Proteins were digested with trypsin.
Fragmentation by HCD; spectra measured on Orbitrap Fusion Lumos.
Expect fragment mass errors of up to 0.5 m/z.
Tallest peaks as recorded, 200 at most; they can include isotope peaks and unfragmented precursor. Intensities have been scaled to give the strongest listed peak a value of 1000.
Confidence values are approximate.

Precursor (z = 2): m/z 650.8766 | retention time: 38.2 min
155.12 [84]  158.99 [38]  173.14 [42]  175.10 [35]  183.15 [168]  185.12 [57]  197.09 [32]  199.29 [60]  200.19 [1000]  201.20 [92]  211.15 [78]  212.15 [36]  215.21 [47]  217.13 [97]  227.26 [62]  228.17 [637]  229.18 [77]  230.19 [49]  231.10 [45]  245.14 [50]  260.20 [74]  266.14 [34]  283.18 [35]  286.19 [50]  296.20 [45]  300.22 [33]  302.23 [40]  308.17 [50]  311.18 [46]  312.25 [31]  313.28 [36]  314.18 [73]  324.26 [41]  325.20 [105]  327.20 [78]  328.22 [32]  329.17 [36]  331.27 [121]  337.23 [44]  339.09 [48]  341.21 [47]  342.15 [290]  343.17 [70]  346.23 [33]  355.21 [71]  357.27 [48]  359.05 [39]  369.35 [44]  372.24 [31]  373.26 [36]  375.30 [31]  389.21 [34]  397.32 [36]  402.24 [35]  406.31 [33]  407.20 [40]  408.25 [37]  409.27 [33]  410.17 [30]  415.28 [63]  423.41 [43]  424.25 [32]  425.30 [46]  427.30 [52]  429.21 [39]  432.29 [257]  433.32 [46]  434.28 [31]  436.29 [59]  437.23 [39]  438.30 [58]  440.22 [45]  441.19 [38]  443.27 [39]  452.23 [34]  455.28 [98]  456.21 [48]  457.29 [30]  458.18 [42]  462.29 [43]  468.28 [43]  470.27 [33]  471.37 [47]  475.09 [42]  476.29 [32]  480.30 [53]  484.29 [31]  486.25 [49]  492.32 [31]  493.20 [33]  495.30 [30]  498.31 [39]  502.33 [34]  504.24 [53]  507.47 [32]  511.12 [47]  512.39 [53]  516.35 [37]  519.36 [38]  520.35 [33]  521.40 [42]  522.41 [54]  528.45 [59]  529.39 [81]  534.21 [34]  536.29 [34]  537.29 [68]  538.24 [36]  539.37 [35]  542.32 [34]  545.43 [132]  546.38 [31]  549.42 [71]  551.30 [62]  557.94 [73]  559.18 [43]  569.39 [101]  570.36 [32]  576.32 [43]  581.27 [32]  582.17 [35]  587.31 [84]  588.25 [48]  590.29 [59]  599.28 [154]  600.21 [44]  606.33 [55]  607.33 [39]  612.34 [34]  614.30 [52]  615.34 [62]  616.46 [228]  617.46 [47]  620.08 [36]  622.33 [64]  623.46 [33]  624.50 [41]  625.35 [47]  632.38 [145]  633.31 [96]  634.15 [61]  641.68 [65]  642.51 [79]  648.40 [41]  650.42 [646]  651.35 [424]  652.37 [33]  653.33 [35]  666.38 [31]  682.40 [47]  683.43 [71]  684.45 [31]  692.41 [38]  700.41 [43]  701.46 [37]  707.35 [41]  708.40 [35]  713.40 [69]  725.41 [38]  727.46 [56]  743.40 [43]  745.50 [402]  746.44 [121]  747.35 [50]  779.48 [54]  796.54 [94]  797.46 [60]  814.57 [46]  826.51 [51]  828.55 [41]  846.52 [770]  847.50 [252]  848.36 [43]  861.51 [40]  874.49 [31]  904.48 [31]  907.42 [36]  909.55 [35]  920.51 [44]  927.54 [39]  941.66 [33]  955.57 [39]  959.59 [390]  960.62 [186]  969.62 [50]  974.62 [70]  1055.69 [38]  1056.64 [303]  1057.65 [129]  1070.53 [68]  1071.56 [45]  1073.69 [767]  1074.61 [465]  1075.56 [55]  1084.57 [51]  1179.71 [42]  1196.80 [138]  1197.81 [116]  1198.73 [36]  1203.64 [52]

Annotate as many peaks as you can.
y2 +IK	260.20
y3 +A	331.27
y4 +T	432.29
y5 +I	545.43
y6 +A	616.46
y7 +E	745.50
y8 +T	846.52
y9 +L	959.59
y10 +N	1073.69
b2 +NL	228.17
b3 +N	342.15
b4 +L	455.28
y7-H2O	727.46
y8-H2O	828.55
y10-H2O	1055.69
y10-NH3	1056.64
b2-NH3	211.15
b3-NH3	325.20
b4-NH3	438.30
a2	200.19
a4	427.30
y4 isotope	433.32
y5 isotope	546.38
y6 isotope	617.46
y7 isotope	746.44
y8 isotope	847.50
y9 isotope	960.62
y10-NH3 isotope	1057.65
y10 isotope	1074.61

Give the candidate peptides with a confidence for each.
- NLNLTEAITAIK | 0.99

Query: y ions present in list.
y2, y3, y4, y5, y6, y7, y8, y9 and y10.

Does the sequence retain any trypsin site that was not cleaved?
No missed cleavages.

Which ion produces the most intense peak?
m/z 200.19 is labelled a2, which refers to the first 2 residues (NL), charge 1+, minus CO.